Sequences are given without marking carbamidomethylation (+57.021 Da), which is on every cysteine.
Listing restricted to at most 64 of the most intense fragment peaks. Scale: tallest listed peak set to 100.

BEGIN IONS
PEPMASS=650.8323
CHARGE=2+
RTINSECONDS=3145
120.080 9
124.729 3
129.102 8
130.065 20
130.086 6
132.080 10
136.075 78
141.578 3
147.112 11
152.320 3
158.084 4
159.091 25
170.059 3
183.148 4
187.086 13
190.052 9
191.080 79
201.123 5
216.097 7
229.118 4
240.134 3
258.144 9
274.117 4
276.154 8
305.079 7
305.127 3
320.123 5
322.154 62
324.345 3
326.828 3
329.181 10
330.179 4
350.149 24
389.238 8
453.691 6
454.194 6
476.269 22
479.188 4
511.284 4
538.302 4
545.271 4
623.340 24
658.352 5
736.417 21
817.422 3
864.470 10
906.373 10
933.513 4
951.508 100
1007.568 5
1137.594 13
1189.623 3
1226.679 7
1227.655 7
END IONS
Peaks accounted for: 147.112 (y1), 276.154 (y2), 389.238 (y3), 476.269 (y4), 623.340 (y5), 736.417 (y6), 864.470 (y7), 951.508 (y8), 1137.594 (y9), 350.149 (b2), 129.102 (y1-H2O), 130.086 (y1-NH3), 258.144 (y2-H2O), 322.154 (a2), 201.123 (internal SI), 216.097 (internal SQ), 274.117 (internal WS), 329.181 (internal SQL), 120.080 (imm. F), 136.075 (imm. Y), 159.091 (imm. W)
Interpretation: YWSQLFSIEK - confident
Calculated monoisotopic mass: 1299.6499 Da
Mass error: +0.1 ppm
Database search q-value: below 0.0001
Species: Caenorhabditis elegans
Precursor neutral mass: 1299.650 Da
Order taken from the database: none

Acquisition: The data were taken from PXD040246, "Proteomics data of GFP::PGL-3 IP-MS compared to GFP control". Taxonomy: Caenorhabditis elegans. Sample details: material: embryos; treatment: heat stress (26 °C); extract: GFP-Trap immunoprecipitation. Proteolysis: trypsin. Fragmentation was carried out by HCD, with Orbitrap Exploris 480 as the instrument.